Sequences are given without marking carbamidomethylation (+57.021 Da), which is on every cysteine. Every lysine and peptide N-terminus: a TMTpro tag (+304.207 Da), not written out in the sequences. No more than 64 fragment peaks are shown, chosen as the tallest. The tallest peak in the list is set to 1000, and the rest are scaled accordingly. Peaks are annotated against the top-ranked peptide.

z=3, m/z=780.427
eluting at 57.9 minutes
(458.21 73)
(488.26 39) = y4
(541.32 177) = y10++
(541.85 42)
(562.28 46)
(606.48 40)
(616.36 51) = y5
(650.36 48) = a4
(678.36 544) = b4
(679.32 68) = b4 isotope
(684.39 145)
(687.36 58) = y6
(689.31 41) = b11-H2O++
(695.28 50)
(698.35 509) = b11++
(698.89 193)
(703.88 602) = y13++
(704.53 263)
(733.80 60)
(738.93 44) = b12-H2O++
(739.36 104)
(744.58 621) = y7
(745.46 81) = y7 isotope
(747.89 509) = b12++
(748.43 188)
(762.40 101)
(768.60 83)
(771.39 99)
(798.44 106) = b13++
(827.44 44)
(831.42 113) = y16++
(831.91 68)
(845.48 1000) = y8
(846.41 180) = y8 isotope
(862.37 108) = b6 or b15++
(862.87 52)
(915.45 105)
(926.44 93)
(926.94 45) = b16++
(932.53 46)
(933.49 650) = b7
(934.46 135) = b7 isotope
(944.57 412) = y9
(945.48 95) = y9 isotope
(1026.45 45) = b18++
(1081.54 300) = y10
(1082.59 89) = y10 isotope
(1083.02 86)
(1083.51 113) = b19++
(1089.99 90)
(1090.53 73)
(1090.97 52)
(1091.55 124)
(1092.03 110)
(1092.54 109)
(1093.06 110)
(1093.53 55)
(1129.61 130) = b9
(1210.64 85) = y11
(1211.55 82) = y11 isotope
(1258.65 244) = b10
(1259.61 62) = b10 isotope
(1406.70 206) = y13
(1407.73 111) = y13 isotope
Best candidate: TSGQPSAPVEHVTGAQSLIR
Chance of being right: 99%
Next best: none
Mods: only the fixed ones | Measured neutral mass: 2338.259 Da | Stretches of unproven order: T1-Q4, P5-A7, P8-V9, S17-L18

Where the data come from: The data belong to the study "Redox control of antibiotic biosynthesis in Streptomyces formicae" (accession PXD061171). Sample organism: Streptomyces formicae. Proteins were digested with trypsin. MS instrument: Orbitrap Eclipse | fragmentation: CID. Fragments were measured at unit resolution, so match them within 0.5 m/z.